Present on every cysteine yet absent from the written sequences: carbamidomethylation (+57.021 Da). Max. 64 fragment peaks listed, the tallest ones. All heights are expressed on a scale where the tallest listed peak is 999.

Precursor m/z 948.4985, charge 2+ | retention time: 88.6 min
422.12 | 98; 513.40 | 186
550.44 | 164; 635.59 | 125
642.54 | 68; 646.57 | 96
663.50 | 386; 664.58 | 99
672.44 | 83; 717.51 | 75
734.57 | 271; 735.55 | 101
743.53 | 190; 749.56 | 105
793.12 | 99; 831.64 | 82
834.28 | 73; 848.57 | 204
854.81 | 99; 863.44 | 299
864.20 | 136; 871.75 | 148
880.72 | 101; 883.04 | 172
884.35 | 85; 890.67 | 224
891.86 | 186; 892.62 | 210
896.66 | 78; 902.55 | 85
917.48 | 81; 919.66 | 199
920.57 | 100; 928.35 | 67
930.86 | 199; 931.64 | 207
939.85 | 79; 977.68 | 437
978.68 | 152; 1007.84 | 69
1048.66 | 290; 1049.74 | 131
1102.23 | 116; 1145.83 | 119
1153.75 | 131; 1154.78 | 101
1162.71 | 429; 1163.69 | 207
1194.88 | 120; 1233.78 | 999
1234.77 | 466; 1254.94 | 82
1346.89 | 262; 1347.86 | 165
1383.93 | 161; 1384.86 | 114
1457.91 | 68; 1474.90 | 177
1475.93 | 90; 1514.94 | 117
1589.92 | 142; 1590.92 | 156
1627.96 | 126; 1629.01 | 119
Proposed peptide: IGK[+8.0142]DQIANASFTEMLNK[+8.0142] [99%]
Molecular formula: C69[13C]12H134N18[15N]4O27S; Calculated mass: 1894.9793 Da; Precursor mass error: +1.6 ppm; Matched intensity: 74%; Cleavages seen: 14 of 16; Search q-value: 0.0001; Protein: Foldase protein PrsA (prsA, A6QI23); Residues: 50-66; Taxon: Staphylococcus aureus; Measured neutral mass: 1894.982 Da; Residues whose order the peaks leave open: I1-K3
Ions assigned: y4 (513.40) | y5 (642.54) | y6 (743.53) | y7 (890.67) | y8 (977.68) | y9 (1048.66) | y10 (1162.71) | y11 (1233.78) | y12 (1346.89) | y13 (1474.90) | y14 (1589.92) | b5 (550.44) | b6 (663.50) | b7 (734.57) | b8 (848.57) | b9 (919.66) | b11 (1153.75) | b12 (1254.94) | b13 (1383.93) | b14 (1514.94) | b15 (1627.96) | b16^2+ (871.75) | y13-NH3 (1457.91) | b6-NH3 (646.57) | b7-NH3 (717.51) | b8-NH3 (831.64) | b9-NH3 (902.55) | a6 (635.59) | prec-H2O^2+ (939.85) | b6 iso1 (664.58) | b7 iso1 (735.55) | b9 iso1 (920.57) | y8 iso1 (978.68) | y9 iso1 (1049.74) | b11 iso1 (1154.78) | y10 iso1 (1163.69) | y11 iso1 (1234.77) | y12 iso1 (1347.86) | b13 iso1 (1384.86) | y13 iso1 (1475.93) | y14 iso1 (1590.92) | b15 iso1 (1629.01)

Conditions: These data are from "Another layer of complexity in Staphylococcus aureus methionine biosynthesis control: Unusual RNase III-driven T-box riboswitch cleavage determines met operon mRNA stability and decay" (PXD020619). The sample originates from Staphylococcus aureus subsp. aureus str. Newman. The digest was prepared with trypsin. Peptides were fragmented with CID. Fragments were measured at unit resolution, so match them within 0.5 m/z.